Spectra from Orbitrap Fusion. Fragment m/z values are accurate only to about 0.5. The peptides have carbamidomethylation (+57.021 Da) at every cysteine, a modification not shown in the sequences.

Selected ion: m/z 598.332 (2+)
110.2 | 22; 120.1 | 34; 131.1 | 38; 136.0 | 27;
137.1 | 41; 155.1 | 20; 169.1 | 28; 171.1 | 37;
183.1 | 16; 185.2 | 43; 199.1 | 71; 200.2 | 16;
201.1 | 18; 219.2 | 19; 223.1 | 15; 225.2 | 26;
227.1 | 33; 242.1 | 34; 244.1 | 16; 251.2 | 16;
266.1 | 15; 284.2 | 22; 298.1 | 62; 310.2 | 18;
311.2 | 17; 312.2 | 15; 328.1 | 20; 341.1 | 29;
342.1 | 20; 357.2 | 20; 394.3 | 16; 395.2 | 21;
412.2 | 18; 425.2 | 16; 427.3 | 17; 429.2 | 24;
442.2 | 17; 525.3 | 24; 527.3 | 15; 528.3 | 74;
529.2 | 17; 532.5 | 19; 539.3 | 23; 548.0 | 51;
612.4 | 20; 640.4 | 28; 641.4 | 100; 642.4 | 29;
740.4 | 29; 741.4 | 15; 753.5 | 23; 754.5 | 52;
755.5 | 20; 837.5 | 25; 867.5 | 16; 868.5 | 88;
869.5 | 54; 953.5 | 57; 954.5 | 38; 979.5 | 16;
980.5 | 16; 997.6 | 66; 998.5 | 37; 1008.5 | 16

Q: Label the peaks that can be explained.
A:
y1: 185.2
y2: 298.1
y3: 427.3
y4: 528.3
y5: 641.4
y6: 754.5
y7: 868.5
y8: 997.6
y9++: 548.0
b2: 199.1
b3: 328.1
b4: 442.2
y8-NH3: 980.5
b3-H2O: 310.2
b4-NH3: 425.2
a2: 171.1
a5: 527.3
a6: 640.4
y4 isotope: 529.2
y5 isotope: 642.4
y6 isotope: 755.5
y7 isotope: 869.5
y8 isotope: 998.5

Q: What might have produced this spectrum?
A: TPENLITEIR(+10)
Estimated probability: 0.99

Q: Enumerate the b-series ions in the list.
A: b2, b3 and b4.